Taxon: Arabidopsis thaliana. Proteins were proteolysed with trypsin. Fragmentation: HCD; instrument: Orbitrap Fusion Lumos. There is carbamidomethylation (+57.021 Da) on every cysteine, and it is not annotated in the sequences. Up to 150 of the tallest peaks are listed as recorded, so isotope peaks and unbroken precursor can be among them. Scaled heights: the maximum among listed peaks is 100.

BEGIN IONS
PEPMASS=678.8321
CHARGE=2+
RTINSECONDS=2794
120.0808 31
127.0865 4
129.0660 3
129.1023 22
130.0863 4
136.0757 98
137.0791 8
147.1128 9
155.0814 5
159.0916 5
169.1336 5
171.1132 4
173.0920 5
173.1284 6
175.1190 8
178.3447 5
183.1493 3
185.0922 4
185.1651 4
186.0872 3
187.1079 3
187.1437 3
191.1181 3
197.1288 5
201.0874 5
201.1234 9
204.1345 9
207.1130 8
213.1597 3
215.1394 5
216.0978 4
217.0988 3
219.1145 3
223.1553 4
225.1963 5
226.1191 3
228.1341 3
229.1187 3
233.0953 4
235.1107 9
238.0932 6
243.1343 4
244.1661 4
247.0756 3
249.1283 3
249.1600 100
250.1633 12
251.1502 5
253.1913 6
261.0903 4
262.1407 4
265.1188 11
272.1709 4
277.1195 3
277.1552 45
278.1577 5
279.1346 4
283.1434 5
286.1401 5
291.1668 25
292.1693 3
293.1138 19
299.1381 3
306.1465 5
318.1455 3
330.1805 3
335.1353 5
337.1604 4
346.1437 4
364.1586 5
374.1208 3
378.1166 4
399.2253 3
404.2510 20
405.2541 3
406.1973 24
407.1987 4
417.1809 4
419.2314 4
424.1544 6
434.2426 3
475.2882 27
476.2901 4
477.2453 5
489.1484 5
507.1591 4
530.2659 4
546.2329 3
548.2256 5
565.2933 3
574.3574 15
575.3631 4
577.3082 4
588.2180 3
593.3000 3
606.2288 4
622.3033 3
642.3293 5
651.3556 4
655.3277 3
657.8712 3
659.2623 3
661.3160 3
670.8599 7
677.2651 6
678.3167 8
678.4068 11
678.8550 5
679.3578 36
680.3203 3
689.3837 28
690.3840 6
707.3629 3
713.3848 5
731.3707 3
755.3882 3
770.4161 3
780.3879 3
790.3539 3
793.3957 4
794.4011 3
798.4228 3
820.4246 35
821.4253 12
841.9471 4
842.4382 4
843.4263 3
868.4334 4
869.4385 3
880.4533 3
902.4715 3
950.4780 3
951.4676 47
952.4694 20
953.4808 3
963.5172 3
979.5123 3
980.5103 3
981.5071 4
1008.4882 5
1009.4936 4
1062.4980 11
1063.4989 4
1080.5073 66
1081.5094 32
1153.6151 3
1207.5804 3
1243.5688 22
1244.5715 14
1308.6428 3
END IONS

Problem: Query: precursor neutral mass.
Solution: The m/z less the proton mass (1.00728), all multiplied by 2, is 1355.650 Da.

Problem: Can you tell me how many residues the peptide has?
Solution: Peptide length = 12 residues.

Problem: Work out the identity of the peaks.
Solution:
ion	m/z
y1-H2O	129.10
y1-NH3	130.09
immonium Y	136.08
immonium Y M+1	137.08
y1	147.11
int(VA)	171.11
int(LS-CO)	173.13
y2-NH3	187.11
int(LS)	201.12
y2	204.13
int(EM-CO)	233.10
int(MD)	247.08
a2	249.16
a2 M+1	250.16
int(EM)	261.09
int(YE-CO)	265.12
b2	277.16
b2 M+1	278.16
int(DVA)	286.14
y3	291.17
y3 M+1	292.17
int(YE)	293.11
int(MDV)	346.14
int(MMD)	378.12
int(DVAL)	399.23
y4	404.25
y4 M+1	405.25
b3	406.20
b3 M+1	407.20
int(MDVA)	417.18
int(YEM)	424.15
y5	475.29
y5 M+1	476.29
int(EMMD)	507.16
y6	574.36
y6 M+1	575.36
y7	689.38
y7 M+1	690.38
y8	820.42
y8 M+1	821.43
y9	951.47
y9 M+1	952.47
y9 M+2	953.48
y10-H2O	1062.50
y10-H2O M+1	1063.50
y10	1080.51
y10 M+1	1081.51
y11	1243.57
y11 M+1	1244.57

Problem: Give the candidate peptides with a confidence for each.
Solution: IYEMMDVALSGK
Confidence: 99%